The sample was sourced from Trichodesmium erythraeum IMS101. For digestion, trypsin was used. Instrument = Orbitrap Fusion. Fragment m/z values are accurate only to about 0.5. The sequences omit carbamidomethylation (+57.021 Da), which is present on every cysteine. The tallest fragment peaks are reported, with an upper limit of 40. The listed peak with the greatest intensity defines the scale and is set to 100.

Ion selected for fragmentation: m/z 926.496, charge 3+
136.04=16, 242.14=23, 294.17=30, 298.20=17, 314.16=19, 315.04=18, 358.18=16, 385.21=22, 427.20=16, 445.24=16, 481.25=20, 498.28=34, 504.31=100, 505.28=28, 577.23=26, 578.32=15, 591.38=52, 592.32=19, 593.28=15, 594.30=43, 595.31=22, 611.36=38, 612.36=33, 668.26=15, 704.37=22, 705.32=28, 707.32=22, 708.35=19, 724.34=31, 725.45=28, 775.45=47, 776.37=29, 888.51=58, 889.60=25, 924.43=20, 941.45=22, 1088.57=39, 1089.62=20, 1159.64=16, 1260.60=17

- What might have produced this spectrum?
  IANAQLIGCPGCYVTASLLALSPLFK
Certainty: 99%

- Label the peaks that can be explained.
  {"294.17": "y_2 +FK", "504.31": "y_4 +PL", "591.38": "y_5 +S", "704.37": "y_6 +L", "775.45": "y_7 +A", "888.51": "y_8 +L", "445.24": "y_8^2+", "1088.57": "y_10 +SL", "1159.64": "y_11 +A", "1260.60": "y_12 +T", "498.28": "b_5", "611.36": "b_6 +L", "724.34": "b_7 +I", "941.45": "b_9 +GC", "481.25": "b_5-NH3", "594.30": "b_6-NH3", "707.32": "b_7-NH3", "924.43": "b_9-NH3", "136.04": "imm Y", "505.28": "y_4 iso1", "592.32": "y_5 iso1", "595.31": "b_6-NH3 iso1", "776.37": "y_7 iso1", "889.60": "y_8 iso1", "1089.62": "y_10 iso1"}

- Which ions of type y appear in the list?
  y2, y4, y5, y6, y7, y8, y10, y11 and y12.